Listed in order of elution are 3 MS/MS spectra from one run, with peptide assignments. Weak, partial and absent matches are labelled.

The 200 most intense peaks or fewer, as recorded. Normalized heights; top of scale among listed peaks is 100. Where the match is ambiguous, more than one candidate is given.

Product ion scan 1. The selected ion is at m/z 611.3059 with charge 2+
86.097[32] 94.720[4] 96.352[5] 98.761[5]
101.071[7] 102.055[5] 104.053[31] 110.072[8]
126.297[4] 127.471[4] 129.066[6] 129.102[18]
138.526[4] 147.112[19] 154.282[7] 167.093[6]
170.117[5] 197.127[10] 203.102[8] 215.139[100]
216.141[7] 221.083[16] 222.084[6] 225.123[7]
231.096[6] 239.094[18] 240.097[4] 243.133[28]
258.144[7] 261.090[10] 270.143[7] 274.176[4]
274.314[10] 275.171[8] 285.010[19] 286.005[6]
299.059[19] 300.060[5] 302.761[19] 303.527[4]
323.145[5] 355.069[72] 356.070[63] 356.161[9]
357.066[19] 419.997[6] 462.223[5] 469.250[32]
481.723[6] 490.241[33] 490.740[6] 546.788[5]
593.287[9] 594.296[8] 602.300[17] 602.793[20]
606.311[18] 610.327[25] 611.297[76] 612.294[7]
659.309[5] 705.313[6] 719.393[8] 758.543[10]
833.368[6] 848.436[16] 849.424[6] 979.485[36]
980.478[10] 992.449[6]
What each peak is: y1 +K = 147.112 | y2 +Q = 275.171 | y3 +H[+57.0215] = 469.250 | y4 +H = 606.311 | y5 +L = 719.393 | y6 +E = 848.436 | y7 +M = 979.485 | y7 2+ = 490.241 | y8 2+ +I = 546.788 | b2 +EI = 243.133 | y1-H2O = 129.102 | y2-NH3 = 258.144 | y7-NH3 2+ = 481.723 | b2-H2O = 225.123 | b3-H2O = 356.161 | a1 = 102.055 | a2 = 215.139 | precursor-H2O 2+ = 602.300 | precursor-NH3 2+ = 602.793 | int. ME = 261.090 | int. H[+57.0215]Q = 323.145 | imm. L/I = 86.097 | imm. Q = 101.071 | imm. M = 104.053 | imm. H = 110.072 | a2 M+1 = 216.141 | y7 2+ M+1 = 490.740
Best match: EIMELHH[+57.0215]QK (more likely than not, 75%)

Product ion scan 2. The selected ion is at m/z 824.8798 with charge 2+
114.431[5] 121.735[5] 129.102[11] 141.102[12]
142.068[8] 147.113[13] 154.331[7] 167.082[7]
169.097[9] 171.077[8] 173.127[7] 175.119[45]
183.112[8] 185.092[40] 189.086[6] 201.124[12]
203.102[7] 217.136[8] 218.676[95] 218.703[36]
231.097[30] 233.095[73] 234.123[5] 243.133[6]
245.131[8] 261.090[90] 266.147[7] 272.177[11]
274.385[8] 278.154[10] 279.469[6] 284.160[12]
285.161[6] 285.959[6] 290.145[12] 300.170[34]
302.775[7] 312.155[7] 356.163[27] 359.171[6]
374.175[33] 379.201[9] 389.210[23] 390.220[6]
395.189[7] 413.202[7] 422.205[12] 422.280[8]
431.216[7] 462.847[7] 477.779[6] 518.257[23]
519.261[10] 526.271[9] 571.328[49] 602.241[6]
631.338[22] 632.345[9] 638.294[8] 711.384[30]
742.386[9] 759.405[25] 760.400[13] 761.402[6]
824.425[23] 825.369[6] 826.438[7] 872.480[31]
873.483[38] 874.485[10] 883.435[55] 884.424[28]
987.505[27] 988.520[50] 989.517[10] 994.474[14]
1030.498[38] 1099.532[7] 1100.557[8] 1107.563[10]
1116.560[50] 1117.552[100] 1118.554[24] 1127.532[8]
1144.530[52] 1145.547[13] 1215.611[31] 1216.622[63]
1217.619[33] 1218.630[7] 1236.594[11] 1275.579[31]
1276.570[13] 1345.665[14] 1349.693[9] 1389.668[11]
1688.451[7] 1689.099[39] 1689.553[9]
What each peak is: y1 +K = 147.113 | y2 +M = 278.154 | y3 +T = 379.201 | y4 +F = 526.271 | y5 +K[+57.0215] = 711.384 | y7 +GD = 883.435 | y8 +F = 1030.498 | y9 +N = 1144.530 | y10 +M = 1275.579 | y10 2+ = 638.294 | b2 +EM = 261.090 | b3 +L = 374.175 | y1-H2O = 129.102 | y9-NH3 = 1127.532 | b3-H2O = 356.163 | a2 = 233.095
Best match: EMLMNFGDK[+57.0215]FTMK (more likely than not, 75%)

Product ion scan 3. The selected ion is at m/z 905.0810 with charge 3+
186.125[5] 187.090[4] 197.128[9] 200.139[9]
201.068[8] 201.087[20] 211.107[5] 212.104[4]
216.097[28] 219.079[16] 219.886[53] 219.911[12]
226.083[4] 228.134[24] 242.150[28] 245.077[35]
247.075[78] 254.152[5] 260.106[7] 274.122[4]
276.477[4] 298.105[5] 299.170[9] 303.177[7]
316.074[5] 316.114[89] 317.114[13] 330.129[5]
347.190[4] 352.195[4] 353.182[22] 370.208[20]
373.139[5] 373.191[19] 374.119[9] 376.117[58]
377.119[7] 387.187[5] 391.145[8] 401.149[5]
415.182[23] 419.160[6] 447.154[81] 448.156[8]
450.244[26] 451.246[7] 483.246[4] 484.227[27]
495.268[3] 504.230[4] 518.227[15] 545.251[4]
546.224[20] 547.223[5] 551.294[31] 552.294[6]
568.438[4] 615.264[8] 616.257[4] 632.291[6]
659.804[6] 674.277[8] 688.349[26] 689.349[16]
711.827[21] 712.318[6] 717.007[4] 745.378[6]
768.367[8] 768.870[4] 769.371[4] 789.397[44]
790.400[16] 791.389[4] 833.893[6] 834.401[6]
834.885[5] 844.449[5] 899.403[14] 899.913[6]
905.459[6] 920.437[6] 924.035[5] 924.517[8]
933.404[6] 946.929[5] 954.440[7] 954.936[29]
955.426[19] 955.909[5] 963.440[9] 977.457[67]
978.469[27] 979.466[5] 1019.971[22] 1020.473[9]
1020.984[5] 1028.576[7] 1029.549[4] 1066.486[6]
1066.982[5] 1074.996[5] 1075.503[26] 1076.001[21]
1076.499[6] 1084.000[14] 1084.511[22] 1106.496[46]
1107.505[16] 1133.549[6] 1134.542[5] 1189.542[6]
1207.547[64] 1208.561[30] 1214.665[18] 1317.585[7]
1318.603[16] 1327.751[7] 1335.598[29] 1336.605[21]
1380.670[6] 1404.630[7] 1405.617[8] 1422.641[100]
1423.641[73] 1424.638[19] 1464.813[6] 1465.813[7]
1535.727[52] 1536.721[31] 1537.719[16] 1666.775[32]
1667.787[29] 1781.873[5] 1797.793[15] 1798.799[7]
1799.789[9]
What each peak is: y2 +QR = 303.177 | y3 +F = 450.244 | y4 +T = 551.294 | y5 +H = 688.349 | y6 +T = 789.397 | y7 +M = 920.437 | y8 +G = 977.457 | y9 +E = 1106.496 | y10 +T = 1207.547 | y11 +Q = 1335.598 | y12 +S = 1422.641 | y12 2+ = 711.827 | y13 +L = 1535.727 | y13 2+ = 768.367 | y14 +M = 1666.775 | y14 2+ = 833.893 | y15 +M = 1797.793 | y15 2+ = 899.403 | y16 2+ +Q = 963.440 | y17 2+ +L = 1019.971 | y18 2+ +Q = 1084.000 | y19 2+ +V = 1133.549 | b2 +MD = 247.075 | b3 +E = 376.117 | b4 +A = 447.154 | b5 +V = 546.224 | b6 +Q = 674.277 | y9-NH3 2+ = 545.251 | y10-H2O = 1189.542 | y11-H2O = 1317.585 | y11-NH3 = 1318.603 | y11-NH3 2+ = 659.804 | y12-H2O = 1404.630 | y12-NH3 = 1405.617 | y16-H2O 2+ = 954.440 | y16-NH3 2+ = 954.936 | y18-H2O 2+ = 1074.996 | y18-NH3 2+ = 1075.503 | a2 = 219.079 | a4 = 419.160 | a5 = 518.227 | int. VQ-CO = 200.139 | int. EA = 201.087 | int. SQ = 216.097 | int. VQ = 228.134 | int. QL = 242.150 | int. DE = 245.077 | int. QM = 260.106 | int. DEA-H2O = 298.105 | int. AVQ = 299.170 | int. DEA = 316.114 | int. QLQ = 370.208 | int. LQM = 373.191 | int. QMM = 391.145 | int. DEAV = 415.182 | int. LQMM = 504.230 | int. DEA M+1 = 317.114 | b3 M+1 = 377.119 | b4 M+1 = 448.156 | y3 M+1 = 451.246 | b5 M+1 = 547.223 | y4 M+1 = 552.294 | y5 M+1 = 689.349 | y13 2+ M+1 = 768.870 | y13 2+ M+2 = 769.371 | y6 M+1 = 790.400 | y14 2+ M+1 = 834.401 | y8 M+1 = 978.469 | y8 M+2 = 979.466 | y17 2+ M+1 = 1020.473 | y17 2+ M+2 = 1020.984 | y18-NH3 2+ M+1 = 1076.001 | y18-NH3 2+ M+2 = 1076.499 | y18 2+ M+1 = 1084.511 | y9 M+1 = 1107.505 | y11 M+1 = 1336.605 | y12 M+1 = 1423.641 | y12 M+2 = 1424.638 | y13 M+1 = 1536.721 | y13 M+2 = 1537.719 | y14 M+1 = 1667.787 | y15 M+1 = 1798.799 | y15 M+2 = 1799.789
Best match: MDEAVQLQMMLSQTEGMTHTFQR isolated at M+1 (almost certain, 99%)

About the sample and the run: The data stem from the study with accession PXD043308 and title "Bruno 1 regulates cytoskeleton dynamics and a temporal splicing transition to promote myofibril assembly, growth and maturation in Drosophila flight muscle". This one is from Drosophila melanogaster. The study examines how the CELF family RNA-binding protein Bruno 1 (Bru1) controls myofibril assembly, growth and maturation and a developmental splicing transition in Drosophila indirect flight muscle. Whole-proteome label-free mass spectrometry compared control (w1118) and bru1 mutant (bru1M2) flight muscle at 72 h after puparium formation and in 1-day adults, with 4 biological replicates per genotype, alongside mRNA-Seq. Experimental condition: material: flight muscle. Enzymatic digestion was performed using trypsin. The instrument in this experiment was Q Exactive HF; ions were fragmented by HCD.